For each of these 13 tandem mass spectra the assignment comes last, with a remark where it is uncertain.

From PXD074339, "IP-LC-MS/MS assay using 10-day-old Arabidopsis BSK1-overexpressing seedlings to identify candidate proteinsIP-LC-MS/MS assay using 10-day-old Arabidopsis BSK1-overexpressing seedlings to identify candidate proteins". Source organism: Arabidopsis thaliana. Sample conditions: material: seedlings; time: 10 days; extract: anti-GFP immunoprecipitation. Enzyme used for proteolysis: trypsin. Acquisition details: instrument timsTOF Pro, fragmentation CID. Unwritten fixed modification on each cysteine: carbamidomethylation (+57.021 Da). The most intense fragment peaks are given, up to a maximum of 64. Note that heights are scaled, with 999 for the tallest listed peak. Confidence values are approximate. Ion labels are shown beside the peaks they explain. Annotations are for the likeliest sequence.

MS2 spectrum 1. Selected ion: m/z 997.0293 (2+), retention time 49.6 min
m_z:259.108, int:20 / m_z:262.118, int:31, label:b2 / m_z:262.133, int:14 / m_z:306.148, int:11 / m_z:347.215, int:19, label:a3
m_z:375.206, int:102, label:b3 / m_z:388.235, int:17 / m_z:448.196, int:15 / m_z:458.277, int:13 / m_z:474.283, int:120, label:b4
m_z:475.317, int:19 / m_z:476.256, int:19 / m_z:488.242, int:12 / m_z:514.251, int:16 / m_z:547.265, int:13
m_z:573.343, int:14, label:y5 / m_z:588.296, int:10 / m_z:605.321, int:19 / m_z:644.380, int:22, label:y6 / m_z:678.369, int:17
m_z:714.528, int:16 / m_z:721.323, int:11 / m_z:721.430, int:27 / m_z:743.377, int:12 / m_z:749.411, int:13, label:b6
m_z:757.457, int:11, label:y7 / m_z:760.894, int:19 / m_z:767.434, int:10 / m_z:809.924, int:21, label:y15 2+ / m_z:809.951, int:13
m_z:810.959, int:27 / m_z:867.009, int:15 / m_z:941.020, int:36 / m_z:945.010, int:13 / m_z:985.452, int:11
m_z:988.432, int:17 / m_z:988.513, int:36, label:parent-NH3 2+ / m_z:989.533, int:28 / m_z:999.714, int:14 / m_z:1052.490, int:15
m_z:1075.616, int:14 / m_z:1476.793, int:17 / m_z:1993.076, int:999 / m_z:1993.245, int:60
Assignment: NFLVFQGDVESIASKNPK
Assignment confidence: good
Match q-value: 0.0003; Neutral mass: 1992.044 Da; Residues the ladder does not order: N1-F2, F5-Q6, G7-S11, S14-K18

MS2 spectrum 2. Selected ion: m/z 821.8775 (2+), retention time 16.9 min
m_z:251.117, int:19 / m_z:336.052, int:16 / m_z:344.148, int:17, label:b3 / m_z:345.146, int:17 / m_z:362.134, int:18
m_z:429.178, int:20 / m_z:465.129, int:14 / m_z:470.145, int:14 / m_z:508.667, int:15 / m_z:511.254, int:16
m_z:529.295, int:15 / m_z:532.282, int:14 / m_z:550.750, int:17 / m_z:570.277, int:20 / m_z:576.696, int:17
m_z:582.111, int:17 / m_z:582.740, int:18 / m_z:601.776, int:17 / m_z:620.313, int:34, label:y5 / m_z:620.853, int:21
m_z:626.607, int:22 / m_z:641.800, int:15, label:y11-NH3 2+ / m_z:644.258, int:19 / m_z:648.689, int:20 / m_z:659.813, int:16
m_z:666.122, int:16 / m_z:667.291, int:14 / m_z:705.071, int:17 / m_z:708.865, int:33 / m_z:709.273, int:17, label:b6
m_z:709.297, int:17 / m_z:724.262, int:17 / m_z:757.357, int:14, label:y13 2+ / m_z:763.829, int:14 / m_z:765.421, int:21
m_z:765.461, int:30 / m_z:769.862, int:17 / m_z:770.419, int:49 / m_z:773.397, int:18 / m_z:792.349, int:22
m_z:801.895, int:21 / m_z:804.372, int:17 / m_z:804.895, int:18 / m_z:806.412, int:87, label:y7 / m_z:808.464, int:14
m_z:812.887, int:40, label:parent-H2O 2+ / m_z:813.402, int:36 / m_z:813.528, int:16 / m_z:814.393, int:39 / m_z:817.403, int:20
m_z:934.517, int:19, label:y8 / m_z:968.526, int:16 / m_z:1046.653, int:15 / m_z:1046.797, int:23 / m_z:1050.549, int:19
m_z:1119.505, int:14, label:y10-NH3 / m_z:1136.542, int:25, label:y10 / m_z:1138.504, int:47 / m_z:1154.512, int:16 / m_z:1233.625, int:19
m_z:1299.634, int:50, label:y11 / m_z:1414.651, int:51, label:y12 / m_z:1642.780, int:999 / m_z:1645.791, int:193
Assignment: EVDYSDKSVTENTR
Assignment confidence: good
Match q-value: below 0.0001; Neutral mass: 1641.740 Da; Residues the ladder does not order: S5-D6, S8-V9, T10-R14

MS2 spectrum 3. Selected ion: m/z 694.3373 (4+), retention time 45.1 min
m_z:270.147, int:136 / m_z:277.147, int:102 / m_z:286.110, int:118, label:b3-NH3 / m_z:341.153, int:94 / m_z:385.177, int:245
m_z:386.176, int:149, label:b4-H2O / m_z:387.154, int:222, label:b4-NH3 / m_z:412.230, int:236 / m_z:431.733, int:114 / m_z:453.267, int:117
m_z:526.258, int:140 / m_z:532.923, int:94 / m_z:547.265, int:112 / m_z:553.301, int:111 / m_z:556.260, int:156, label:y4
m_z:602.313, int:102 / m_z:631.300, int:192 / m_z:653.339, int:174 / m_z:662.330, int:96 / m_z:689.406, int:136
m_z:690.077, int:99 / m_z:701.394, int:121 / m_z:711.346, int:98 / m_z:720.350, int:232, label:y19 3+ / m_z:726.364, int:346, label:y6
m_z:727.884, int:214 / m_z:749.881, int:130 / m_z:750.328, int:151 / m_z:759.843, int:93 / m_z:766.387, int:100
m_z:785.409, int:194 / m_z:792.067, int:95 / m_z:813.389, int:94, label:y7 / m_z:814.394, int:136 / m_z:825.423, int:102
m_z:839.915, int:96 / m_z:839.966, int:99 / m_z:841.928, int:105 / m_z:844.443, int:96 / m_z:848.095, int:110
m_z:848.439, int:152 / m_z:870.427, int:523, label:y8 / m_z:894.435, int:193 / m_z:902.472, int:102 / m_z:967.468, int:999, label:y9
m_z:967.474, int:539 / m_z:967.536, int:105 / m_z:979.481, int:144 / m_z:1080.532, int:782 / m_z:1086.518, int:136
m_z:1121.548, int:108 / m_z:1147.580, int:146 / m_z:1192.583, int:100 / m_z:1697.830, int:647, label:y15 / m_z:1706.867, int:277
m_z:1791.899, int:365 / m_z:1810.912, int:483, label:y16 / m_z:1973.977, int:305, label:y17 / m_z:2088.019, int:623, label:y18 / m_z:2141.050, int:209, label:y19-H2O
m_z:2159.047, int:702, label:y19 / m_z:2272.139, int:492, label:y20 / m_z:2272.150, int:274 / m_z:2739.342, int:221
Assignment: TNSTVLANYIEDHHVLPGSGIDEHR
Assignment confidence: good
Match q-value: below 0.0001; Neutral mass: 2773.320 Da; Residues the ladder does not order: T1-V5, E11-L16, G20-I21, D22-R25

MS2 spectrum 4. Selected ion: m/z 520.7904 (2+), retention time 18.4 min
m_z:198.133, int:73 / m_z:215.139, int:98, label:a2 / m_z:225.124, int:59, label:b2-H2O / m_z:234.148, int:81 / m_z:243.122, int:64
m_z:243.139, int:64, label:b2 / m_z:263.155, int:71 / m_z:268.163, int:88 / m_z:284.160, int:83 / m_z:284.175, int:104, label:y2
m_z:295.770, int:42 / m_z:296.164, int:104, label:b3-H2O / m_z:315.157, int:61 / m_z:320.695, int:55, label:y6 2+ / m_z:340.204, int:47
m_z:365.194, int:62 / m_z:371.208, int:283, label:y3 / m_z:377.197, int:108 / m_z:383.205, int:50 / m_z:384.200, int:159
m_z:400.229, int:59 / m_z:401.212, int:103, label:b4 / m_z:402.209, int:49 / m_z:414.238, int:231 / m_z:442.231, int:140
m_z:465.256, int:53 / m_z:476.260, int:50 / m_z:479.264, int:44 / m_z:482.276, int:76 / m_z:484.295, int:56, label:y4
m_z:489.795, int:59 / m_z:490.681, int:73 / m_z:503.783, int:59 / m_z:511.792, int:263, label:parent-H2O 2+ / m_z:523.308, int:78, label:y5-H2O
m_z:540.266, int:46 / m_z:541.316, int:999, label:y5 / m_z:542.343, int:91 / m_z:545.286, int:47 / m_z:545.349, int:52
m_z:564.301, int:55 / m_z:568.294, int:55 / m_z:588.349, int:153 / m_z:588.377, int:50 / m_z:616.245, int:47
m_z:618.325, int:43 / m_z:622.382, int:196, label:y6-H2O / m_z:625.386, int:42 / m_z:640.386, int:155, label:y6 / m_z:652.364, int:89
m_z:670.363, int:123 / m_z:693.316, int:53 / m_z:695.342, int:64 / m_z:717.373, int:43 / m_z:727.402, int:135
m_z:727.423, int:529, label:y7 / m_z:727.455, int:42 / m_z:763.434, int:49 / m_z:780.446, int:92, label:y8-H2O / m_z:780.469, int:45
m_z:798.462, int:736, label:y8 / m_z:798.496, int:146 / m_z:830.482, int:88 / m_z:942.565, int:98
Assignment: ELASVGISHK
Assignment confidence: firm
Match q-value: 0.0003; Neutral mass: 1039.566 Da; Residues the ladder does not order: E1-L2, H9-K10

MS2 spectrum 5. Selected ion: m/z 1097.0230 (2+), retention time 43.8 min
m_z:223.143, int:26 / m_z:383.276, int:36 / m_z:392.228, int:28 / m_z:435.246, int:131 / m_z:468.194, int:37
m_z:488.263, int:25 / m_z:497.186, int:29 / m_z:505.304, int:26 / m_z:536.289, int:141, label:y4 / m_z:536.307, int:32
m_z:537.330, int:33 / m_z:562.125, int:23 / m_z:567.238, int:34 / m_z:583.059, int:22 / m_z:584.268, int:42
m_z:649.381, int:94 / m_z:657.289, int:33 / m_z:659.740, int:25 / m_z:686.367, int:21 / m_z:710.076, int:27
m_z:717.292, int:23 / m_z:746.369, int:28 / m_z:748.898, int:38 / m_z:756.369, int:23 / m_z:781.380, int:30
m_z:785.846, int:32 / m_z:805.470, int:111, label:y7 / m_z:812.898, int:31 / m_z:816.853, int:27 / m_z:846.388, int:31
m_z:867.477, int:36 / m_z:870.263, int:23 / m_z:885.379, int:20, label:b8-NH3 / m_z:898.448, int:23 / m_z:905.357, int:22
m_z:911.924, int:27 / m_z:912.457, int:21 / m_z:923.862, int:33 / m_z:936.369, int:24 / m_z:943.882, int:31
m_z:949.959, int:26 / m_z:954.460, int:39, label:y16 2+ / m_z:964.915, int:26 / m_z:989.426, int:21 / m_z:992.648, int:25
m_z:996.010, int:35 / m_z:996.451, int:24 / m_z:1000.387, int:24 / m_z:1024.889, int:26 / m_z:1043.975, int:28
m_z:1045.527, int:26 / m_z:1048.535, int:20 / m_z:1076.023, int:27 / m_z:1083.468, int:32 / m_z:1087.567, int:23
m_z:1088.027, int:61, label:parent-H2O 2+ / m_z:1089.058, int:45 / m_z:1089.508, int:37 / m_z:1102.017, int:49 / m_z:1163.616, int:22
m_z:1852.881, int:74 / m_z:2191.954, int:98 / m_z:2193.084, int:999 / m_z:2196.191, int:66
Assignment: LTANDCVQEEDIGVITPYR
Assignment confidence: tentative
Neutral mass: 2192.031 Da

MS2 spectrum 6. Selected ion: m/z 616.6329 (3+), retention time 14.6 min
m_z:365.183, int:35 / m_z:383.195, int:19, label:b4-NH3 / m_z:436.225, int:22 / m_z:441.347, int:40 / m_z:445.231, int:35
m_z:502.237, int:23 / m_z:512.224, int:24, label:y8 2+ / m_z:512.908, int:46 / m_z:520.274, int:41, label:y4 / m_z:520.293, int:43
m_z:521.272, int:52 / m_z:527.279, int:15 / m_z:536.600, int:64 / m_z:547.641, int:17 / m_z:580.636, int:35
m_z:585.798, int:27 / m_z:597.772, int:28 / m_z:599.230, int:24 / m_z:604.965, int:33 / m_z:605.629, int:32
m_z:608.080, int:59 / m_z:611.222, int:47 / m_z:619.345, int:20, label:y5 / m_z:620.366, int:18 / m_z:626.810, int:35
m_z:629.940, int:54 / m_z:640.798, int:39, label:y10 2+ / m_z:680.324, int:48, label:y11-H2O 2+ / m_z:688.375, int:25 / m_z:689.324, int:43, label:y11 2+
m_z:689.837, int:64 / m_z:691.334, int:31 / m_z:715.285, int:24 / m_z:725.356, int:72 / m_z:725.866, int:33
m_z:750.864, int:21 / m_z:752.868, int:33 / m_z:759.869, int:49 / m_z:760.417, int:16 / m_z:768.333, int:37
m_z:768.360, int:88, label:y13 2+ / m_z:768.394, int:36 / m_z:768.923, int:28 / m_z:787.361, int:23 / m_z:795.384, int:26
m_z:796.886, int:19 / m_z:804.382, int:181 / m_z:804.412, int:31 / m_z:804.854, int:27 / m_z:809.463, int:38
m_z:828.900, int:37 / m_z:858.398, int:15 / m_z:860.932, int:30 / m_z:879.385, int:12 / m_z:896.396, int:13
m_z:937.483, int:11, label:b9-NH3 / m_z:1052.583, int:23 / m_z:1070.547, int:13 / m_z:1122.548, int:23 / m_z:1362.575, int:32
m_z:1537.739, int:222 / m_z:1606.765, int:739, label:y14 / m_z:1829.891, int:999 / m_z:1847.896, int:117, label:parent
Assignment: QIASAPRTEDCVGCKR
Assignment confidence: good
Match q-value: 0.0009; Neutral mass: 1846.877 Da; Residues the ladder does not order: Q1-I2, S4-A5, R7-T8, E9-C11, G13-R16

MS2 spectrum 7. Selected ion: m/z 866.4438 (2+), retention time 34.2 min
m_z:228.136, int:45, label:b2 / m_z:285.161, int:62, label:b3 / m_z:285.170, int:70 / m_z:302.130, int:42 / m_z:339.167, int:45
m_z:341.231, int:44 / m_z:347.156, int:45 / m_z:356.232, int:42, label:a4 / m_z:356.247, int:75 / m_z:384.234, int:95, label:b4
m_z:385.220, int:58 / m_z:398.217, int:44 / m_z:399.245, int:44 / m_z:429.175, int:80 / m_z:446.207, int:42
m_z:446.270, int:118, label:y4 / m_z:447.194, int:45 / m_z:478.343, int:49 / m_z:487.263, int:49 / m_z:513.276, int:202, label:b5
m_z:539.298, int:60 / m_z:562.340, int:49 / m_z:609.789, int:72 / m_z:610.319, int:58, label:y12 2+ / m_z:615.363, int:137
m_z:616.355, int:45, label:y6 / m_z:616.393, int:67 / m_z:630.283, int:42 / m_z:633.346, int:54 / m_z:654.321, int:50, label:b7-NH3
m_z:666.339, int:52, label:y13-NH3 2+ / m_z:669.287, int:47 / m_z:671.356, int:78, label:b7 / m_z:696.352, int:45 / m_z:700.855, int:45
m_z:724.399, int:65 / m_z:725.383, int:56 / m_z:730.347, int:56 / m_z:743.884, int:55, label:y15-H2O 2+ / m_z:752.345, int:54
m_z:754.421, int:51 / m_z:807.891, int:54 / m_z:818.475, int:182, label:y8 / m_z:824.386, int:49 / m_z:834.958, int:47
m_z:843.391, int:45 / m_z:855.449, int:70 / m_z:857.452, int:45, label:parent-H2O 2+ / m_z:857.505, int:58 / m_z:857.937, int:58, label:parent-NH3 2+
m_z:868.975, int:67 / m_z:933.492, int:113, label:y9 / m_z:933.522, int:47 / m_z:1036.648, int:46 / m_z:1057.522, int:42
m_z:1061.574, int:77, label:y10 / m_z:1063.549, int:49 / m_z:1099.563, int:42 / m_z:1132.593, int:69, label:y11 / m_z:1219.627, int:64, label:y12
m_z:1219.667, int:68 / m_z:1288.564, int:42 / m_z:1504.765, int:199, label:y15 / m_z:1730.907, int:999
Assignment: NIGVESAQDTTGLVAEK
Assignment confidence: firm
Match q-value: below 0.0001; Neutral mass: 1730.873 Da; Residues the ladder does not order: N1-I2, G12-L13, V14-K17

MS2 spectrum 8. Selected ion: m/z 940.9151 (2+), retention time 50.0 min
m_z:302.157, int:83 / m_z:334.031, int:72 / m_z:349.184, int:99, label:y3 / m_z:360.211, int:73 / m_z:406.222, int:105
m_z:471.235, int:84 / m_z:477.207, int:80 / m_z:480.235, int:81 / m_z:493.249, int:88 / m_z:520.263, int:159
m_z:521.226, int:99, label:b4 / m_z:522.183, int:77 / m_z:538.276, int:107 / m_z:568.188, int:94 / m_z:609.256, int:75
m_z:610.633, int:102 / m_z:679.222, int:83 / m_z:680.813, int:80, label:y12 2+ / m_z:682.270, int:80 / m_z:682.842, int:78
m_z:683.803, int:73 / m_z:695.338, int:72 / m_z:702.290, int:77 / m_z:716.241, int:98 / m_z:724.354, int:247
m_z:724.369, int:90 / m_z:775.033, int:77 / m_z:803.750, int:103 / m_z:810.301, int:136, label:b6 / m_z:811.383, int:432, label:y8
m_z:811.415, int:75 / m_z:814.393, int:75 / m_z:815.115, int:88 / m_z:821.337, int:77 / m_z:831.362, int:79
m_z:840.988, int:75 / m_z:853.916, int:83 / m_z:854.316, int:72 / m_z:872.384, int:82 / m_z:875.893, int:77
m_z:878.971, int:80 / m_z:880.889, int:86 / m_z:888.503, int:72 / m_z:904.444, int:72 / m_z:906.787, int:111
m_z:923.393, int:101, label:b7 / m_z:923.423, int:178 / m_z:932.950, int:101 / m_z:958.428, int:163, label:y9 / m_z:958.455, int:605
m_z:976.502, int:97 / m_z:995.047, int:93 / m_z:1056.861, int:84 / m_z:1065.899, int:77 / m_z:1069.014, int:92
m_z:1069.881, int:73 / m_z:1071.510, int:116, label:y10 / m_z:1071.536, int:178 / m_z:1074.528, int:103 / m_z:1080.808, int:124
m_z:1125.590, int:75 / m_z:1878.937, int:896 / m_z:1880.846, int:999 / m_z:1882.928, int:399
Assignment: LEDYCEIFSGFNGSSR
Assignment confidence: good
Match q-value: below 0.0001; Neutral mass: 1879.816 Da; Residues the ladder does not order: L1-Y4, C5-E6, S9-G13, S14-R16

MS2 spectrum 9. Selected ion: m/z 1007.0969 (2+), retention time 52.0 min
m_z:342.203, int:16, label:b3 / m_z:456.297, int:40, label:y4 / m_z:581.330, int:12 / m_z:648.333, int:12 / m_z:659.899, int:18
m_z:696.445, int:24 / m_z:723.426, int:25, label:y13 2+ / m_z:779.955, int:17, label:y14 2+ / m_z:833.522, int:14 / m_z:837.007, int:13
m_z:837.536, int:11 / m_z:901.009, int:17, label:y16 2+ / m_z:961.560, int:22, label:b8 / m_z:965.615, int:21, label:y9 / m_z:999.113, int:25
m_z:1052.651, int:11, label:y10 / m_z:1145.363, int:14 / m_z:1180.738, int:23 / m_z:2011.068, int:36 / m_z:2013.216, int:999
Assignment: LVELLQHQSPSVLIPALR
Assignment confidence: good
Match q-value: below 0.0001; Neutral mass: 2012.179 Da; Residues the ladder does not order: L1-V2, Q6-Q8, P10-I14, P15-R18

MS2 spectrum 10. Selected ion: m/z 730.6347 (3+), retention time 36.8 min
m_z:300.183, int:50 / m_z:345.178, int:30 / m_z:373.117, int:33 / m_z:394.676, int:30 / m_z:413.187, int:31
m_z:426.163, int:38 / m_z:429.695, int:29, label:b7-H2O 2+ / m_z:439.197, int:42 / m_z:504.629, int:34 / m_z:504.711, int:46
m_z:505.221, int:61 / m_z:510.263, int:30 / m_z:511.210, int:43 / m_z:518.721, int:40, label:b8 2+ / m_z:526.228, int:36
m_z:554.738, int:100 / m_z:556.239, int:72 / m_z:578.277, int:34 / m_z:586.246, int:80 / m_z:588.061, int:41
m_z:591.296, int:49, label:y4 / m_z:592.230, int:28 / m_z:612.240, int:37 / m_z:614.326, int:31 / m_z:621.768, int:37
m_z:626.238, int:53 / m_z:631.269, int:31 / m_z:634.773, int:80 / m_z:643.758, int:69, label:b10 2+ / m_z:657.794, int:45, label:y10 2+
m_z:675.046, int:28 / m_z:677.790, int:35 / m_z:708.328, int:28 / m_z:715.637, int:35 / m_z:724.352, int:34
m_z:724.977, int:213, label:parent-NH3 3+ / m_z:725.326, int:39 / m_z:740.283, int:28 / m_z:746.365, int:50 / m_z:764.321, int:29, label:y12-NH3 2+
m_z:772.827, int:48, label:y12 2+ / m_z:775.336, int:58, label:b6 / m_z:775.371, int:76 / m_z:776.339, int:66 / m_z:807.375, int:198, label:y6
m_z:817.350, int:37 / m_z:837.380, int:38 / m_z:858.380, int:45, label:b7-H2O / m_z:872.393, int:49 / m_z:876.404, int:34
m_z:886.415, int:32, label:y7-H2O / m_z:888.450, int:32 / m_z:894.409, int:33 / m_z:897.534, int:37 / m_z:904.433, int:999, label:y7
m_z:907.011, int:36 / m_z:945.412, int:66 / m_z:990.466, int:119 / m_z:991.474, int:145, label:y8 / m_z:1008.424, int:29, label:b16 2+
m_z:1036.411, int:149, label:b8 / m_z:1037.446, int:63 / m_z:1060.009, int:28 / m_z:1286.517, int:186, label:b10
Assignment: SKDEWETCYSPTDTEWR
Assignment confidence: good
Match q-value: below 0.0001; Neutral mass: 2188.882 Da; Residues the ladder does not order: S1-W5, T12-D13, T14-W16

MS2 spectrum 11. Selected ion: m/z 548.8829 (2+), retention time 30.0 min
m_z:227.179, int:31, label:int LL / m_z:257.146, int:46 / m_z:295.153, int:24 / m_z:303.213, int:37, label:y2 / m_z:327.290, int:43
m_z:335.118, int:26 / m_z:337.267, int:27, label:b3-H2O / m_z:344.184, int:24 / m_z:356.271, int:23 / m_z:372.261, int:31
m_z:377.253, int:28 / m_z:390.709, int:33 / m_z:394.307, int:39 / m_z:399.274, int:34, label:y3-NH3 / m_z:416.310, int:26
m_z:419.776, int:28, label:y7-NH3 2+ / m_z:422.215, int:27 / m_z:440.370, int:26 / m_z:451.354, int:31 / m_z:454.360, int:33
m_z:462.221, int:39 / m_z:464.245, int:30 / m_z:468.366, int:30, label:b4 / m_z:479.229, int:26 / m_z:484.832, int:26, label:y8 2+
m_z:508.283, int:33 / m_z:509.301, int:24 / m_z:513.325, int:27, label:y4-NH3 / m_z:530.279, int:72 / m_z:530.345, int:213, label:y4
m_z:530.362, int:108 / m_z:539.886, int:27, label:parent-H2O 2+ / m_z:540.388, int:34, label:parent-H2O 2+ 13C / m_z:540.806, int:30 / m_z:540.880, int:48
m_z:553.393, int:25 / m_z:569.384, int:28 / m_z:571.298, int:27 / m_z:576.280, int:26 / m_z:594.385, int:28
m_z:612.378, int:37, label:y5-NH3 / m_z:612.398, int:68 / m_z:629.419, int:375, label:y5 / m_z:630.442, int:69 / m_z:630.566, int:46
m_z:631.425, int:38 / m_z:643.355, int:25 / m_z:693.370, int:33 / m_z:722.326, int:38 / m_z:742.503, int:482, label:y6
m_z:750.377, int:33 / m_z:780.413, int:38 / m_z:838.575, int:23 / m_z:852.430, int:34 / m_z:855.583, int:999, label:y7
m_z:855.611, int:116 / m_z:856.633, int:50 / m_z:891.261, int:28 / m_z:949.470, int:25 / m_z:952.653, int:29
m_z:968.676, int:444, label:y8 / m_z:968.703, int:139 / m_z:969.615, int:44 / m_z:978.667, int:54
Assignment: KLLLVNLKR
Assignment confidence: firm
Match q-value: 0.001; Neutral mass: 1095.751 Da; Residues the ladder does not order: N6-L7, K8-R9

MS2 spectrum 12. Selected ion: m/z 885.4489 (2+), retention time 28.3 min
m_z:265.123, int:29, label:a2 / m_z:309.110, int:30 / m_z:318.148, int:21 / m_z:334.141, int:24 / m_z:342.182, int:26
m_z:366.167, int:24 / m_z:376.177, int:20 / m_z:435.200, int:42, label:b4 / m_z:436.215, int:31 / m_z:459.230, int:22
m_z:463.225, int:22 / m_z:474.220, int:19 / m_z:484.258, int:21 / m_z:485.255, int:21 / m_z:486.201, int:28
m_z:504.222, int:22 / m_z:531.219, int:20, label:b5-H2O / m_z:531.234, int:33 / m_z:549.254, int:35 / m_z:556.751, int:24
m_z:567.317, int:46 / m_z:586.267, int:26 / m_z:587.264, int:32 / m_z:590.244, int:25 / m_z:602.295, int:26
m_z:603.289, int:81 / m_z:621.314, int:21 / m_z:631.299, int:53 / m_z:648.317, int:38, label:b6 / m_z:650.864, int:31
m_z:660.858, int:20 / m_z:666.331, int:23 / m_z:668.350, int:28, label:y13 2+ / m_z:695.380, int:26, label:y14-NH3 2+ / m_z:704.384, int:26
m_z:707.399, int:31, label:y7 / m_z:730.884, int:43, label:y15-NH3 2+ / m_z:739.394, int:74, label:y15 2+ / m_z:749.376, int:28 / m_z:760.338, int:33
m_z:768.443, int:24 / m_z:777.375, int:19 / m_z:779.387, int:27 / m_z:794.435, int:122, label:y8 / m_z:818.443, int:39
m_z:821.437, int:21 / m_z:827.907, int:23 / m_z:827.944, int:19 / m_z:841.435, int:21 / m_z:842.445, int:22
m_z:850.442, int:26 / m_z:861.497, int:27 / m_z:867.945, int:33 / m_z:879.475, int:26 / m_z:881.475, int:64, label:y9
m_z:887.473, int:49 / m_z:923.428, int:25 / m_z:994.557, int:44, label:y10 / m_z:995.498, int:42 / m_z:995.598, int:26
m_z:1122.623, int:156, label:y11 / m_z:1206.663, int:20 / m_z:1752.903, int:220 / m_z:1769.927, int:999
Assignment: EYAANVQLSSGARPVHA
Assignment confidence: good
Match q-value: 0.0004; Neutral mass: 1768.883 Da; Residues the ladder does not order: E1-Y2, N5-V6, G11-A17

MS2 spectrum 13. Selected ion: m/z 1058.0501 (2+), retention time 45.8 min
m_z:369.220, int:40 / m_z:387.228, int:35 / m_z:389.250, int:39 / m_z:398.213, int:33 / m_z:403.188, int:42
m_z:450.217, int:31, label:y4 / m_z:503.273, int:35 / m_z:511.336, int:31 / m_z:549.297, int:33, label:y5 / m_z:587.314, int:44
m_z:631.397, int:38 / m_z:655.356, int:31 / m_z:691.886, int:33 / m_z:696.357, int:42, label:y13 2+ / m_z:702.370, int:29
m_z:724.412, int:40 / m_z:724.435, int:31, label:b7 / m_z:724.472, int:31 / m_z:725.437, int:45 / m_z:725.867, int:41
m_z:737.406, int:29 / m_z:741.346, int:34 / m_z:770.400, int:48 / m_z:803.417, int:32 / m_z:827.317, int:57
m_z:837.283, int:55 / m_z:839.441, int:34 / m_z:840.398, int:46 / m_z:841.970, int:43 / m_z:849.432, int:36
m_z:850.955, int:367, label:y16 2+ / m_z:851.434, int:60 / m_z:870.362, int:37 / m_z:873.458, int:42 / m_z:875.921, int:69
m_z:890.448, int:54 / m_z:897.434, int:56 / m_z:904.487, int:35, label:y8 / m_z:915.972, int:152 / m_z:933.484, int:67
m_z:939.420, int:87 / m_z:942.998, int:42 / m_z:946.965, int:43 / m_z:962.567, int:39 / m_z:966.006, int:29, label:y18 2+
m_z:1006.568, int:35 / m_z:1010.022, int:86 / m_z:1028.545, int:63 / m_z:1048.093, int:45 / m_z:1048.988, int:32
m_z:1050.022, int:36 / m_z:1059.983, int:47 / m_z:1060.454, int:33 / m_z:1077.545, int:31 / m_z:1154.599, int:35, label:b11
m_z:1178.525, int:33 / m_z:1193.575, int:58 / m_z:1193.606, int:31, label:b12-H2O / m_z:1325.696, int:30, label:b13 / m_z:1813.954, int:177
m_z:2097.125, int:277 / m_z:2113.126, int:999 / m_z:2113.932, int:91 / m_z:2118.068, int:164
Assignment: AITEPLVDTVDGNQIVTDSK
Assignment confidence: good
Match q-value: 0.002; Neutral mass: 2114.086 Da; Residues the ladder does not order: A1-I2, T3-E4, P5-V7, D8-D11, Q14-I15, T17-K20